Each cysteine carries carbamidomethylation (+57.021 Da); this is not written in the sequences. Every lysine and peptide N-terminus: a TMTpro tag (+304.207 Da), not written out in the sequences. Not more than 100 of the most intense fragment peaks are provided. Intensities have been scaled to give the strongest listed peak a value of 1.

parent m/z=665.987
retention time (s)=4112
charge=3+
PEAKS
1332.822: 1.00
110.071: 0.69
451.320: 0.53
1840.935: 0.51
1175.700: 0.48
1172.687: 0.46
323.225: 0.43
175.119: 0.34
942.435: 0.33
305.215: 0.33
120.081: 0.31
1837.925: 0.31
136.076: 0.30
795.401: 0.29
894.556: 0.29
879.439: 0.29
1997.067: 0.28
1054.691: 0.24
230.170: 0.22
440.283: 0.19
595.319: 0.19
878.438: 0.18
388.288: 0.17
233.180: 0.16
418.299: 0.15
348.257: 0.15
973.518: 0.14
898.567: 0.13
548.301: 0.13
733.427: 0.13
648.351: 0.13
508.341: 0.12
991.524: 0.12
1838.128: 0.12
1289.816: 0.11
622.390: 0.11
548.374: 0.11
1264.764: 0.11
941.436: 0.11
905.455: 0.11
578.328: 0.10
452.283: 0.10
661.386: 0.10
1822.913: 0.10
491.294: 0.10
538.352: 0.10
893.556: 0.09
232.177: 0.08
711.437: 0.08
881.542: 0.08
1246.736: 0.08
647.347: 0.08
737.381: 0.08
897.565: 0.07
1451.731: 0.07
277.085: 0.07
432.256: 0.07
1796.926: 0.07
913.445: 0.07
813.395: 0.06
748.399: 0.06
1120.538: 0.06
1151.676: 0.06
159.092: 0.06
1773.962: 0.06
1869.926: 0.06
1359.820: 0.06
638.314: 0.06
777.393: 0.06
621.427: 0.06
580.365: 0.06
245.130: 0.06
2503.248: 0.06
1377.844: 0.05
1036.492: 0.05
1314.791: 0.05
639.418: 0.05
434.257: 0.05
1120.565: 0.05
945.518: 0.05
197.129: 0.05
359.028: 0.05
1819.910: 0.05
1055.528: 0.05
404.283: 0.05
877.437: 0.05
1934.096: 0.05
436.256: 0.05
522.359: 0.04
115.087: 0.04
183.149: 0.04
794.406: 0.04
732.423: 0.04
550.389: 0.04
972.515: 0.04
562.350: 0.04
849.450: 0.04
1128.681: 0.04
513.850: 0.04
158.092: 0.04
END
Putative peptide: WSSM[Oxidation]EIM[Oxidation]EAYSVAR (confidence 99%)
Chemical formula: C80[13C]7H135N19[15N]2O28S2
Calculated monoisotopic mass: 1994.9402 Da
Intensity explained: 22%
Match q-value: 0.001
Organism: Rattus norvegicus
Order taken from the database: S3-E5, E8-A9, S11-A13
Fragment ions: y1 175.119, y8 942.435, cleaved tag 305.215, Y immonium 136.076, y7 795.401, y5 595.319, y8-CH4SO 878.438, y6-H2O 648.351, y9-CH4SO 991.524, b5 941.436, b2 578.328, b1 491.294, b3-H2O 647.347, y4 432.256, a5 913.445, b4-CH4SO 748.399, W immonium 159.092, y7-H2O 777.393, y10-CH4SO 1120.565, y9 1055.528, b5-CH4SO 877.437, y1-NH3 158.092

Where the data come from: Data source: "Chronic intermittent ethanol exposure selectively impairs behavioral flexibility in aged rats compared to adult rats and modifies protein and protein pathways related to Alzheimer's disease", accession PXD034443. The sample under study is from Rattus norvegicus. Experimental condition: material: hippocampus; time: aged (70 weeks old at start); tmt mix: ethanol gavage and water gavage rats; fraction: 23. Cleavage enzyme: trypsin. Spectrometer: Q Exactive HF.